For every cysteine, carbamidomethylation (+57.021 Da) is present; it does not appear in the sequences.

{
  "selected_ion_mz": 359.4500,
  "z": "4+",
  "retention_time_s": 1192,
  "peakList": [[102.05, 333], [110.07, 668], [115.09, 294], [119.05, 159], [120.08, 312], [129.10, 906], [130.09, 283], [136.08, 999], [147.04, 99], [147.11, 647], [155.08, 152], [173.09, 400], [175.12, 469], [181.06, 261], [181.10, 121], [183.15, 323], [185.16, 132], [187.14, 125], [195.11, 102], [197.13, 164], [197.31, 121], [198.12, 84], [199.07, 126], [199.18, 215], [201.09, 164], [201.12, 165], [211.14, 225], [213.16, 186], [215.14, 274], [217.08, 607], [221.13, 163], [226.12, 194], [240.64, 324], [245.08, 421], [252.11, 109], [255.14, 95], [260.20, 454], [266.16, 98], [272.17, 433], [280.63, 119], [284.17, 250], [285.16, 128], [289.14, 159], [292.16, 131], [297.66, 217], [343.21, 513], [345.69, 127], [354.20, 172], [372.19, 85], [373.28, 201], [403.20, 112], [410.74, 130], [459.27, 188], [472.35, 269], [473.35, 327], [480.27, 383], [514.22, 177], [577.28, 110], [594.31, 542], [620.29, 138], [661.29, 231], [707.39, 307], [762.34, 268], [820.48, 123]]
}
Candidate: YKPQ(deam)PLINHAPR
How sure: 0.95
Elemental formula: C66H103N19O17; Precursor mass error: -4.9 ppm; Matched intensity: 37%; Bond coverage: 10 of 11; Observed mass: 1433.771 Da; Order taken from the database: Y1-K2
Peak identities: {"136.08": "imm Y", "110.07": "imm H", "594.31": "y5", "343.21": "y3", "175.12": "y1", "272.17": "y2", "480.27": "y4", "240.64": "y4^2", "707.39": "y6", "297.66": "y5^2", "459.27": "y8^2", "354.20": "y6^2", "289.14": "y5-17^2", "292.16": "b2", "410.74": "y7^2", "345.69": "y6-17^2", "820.48": "y7", "577.28": "y5-17", "195.11": "b3^2", "255.14": "y2-17", "372.19": "b3-17"}

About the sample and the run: The sample is from Homo sapiens. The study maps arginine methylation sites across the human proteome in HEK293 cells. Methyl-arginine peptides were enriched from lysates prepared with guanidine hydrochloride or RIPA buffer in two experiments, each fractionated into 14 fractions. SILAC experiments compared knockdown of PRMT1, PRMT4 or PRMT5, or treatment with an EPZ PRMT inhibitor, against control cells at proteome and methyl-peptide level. The sample: strain: HEK293; material: cells; extract: total proteome; method: SILAC labelling; fraction: 06. The proteins underwent trypsin digestion. Acquired with HCD fragmentation.